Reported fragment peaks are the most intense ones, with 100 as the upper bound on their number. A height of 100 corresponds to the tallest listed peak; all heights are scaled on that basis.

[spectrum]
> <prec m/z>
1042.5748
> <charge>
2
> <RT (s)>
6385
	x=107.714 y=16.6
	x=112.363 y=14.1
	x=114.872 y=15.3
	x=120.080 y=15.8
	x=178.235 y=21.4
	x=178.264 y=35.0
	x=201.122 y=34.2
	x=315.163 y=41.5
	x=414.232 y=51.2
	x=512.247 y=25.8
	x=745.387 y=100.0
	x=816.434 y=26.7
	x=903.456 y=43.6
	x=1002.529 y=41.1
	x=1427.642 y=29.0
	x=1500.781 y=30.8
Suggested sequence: SLNVLLQNSIVSAPLWDSK - high
Molecular formula: C94H154N24O29
Theoretical neutral mass: 2083.1314 Da
Mass error: +1.8 ppm
Bonds covered: 7 of 18
Precursor neutral mass: 2083.135 Da
Stretches of unproven order: S1-L2, L5-I10, P14-K19
Ion assignments:
ion	m/z
b2	201.122
b3	315.163
b4	414.232
internal PLWD	512.247
y6	745.387
y7	816.434
y8	903.456
y9	1002.529

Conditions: Sample details: organism: Saccharomyces cerevisiae. Proteins were subjected to digestion with trypsin. The fragmentation method was HCD.